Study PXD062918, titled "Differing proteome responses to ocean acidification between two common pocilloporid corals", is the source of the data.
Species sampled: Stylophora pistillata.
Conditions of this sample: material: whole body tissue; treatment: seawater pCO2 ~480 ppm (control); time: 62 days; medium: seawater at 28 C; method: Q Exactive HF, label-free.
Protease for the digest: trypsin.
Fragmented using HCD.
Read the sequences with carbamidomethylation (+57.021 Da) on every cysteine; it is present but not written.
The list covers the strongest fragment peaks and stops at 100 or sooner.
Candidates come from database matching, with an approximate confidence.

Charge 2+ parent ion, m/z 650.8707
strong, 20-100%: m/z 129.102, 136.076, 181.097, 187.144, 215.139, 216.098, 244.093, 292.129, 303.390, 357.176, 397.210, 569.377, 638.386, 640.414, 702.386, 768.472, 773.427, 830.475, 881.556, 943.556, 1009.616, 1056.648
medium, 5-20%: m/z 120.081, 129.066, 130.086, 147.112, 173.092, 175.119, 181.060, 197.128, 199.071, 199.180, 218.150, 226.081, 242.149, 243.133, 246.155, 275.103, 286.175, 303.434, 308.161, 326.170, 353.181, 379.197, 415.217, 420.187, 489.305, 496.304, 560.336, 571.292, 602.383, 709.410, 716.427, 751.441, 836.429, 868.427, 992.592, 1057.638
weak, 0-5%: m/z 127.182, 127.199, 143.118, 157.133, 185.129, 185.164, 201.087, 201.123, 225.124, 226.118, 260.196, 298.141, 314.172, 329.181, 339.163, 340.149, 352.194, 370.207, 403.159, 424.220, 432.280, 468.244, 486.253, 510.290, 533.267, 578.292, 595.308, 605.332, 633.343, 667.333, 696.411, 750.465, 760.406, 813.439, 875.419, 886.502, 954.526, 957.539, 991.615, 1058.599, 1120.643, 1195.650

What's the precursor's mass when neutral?
With 1.00728 as the proton mass, (m/z − 1.00728) × 2 = 1299.727 Da.

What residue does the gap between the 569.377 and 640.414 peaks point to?
Gap: 71.037 | Match: alanine (A) | Residue mass: 71.037

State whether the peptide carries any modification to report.
No, none to report.

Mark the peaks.
175.119: y1, 246.155: y2, 569.377: y5, 640.414: y6, 768.472: y7, 881.556: y8, 1009.616: y9, 292.129: b2, 420.187: b3, 533.267: b4, 751.441: y7-NH3, 992.592: y9-NH3, 1120.643: y10-NH3, 275.103: b2-NH3, 403.159: b3-NH3, 370.207: int(QQL), 136.076: immonium Y

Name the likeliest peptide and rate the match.
YQQLQAPLLAR
Confidence: 99%

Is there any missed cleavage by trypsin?
Zero missed sites.

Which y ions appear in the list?
y1, y2, y5, y6, y7, y8 and y9.